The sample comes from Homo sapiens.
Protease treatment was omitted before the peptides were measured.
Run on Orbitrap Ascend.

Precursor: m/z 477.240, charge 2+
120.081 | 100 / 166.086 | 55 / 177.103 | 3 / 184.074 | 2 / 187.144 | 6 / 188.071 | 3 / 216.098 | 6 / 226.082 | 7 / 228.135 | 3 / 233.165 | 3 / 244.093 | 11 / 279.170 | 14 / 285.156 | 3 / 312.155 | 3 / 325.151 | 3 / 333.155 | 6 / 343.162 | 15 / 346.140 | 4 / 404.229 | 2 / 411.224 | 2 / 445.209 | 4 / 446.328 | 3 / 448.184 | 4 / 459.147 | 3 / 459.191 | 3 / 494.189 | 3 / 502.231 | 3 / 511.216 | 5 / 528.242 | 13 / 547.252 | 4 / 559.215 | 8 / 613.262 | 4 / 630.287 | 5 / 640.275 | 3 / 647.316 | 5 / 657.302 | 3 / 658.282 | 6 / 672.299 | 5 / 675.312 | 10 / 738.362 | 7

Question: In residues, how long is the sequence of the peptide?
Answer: Residues: 8.

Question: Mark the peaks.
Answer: y1 (166.086), y2 (279.170), b2 (244.093), b3 (343.162), b5 (528.242), b6 (675.312), b2-18 (226.082), b3-18 (325.151), b5-17 (511.216), b6-18 (657.302), b6-17 (658.282), a2 (216.098), a6 (647.316), VQ internal (228.135), VQG internal (285.156), QGF internal (333.155), imm(F) (120.081)

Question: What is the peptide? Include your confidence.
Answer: NEVQGFLF (secure, 99%)

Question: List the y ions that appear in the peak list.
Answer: y1 and y2.